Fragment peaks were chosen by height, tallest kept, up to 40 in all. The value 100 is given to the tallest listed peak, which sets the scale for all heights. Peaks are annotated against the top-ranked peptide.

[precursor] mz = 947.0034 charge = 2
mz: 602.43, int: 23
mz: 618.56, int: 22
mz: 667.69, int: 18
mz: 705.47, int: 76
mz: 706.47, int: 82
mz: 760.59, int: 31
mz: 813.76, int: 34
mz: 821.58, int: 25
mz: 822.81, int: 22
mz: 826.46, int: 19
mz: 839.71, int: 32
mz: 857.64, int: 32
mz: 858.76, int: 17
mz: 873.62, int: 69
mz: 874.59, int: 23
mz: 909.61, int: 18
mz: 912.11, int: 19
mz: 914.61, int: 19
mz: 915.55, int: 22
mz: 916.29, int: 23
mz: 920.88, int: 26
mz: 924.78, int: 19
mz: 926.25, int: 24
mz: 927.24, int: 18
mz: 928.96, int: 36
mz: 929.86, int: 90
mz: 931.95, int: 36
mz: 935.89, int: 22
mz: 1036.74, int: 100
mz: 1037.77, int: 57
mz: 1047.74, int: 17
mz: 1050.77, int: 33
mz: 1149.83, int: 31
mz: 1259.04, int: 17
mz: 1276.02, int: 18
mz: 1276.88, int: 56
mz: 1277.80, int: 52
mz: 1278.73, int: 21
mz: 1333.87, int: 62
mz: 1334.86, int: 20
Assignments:
839.71  b9-H2O
857.64  b9
858.76  b9 M+1
873.62  y9
874.59  y9 M+1
1036.74  y10
1037.77  y10 M+1
1149.83  y11
Matches: {"ASVVQASTIYGDTPATIAK": 0.60}
Neutral mass: 1891.992 Da

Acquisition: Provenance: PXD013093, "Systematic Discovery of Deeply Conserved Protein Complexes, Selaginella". The sample under study is from Selaginella moellendorffii. Recorded for this sample: run type: fraction series; material: green tissue; extract: native protein extract, size exclusion chromatography; fraction: SEC fraction 26. The peptides result from digestion with trypsin. Instrument | Orbitrap Fusion Lumos. Fragments were measured at unit resolution, so match them within 0.5 m/z.